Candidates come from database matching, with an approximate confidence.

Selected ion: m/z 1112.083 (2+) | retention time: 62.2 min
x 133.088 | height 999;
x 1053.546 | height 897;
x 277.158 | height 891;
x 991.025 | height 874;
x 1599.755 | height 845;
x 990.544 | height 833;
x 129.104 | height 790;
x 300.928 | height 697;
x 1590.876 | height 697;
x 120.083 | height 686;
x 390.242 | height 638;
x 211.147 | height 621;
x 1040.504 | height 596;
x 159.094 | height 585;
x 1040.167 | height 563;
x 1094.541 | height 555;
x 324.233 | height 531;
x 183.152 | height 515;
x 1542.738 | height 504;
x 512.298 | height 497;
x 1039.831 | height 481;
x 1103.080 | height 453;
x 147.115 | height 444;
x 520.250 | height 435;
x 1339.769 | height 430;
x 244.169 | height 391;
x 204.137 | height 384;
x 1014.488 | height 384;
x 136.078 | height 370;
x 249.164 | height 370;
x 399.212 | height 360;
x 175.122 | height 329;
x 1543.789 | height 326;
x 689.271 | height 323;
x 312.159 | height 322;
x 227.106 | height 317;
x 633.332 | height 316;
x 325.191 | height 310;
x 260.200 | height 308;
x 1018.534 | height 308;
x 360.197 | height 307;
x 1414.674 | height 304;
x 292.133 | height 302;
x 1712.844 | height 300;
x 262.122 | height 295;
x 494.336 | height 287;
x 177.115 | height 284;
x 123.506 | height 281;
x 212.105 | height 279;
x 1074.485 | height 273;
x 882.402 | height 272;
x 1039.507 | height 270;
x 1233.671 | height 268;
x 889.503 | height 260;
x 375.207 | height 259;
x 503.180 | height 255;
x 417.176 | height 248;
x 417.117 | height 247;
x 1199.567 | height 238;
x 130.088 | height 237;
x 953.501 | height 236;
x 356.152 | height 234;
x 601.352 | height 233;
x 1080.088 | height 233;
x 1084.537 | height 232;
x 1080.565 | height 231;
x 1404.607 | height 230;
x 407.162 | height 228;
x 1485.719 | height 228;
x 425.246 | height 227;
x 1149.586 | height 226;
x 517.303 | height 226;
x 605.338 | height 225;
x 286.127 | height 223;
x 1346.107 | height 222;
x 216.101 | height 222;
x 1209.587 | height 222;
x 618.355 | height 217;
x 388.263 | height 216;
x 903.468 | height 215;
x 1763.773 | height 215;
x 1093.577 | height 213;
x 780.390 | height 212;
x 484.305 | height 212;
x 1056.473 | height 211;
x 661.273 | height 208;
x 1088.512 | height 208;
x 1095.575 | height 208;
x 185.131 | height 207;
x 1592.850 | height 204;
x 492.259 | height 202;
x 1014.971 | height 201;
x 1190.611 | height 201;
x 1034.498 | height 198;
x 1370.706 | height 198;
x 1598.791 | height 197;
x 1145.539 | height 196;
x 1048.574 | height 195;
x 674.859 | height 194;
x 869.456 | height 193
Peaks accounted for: {"y1 +K": 147.12, "y2 +G": 204.14, "y4 +AI": 388.26, "y5 +E": 517.30, "y6 +T": 618.36, "y9 +STF": 953.50, "y10 +M": 1084.54, "y16": 1598.79, "b3 +GMP": 286.13, "b4 +I": 399.21, "b5 +I": 512.30, "y1-H2O": 129.10, "y1-NH3": 130.09, "a5": 484.31, "p-H2O++": 1103.08, "F immonium": 120.08}
Candidate peptides:
1. GMPIILGGASQNMSTFTEAIGK: strong
Molecular formula: C96H159N25O31S2 | Theoretical neutral mass: 2222.1075 Da | Measured neutral mass: 2222.151 Da

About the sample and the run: Recorded for this sample: material: bacterial cells; medium: meat simulation medium; time: exponential growth phase. Proteins were proteolysed with trypsin. The instrument in this experiment was Q Exactive HF-X; ions were fragmented by HCD.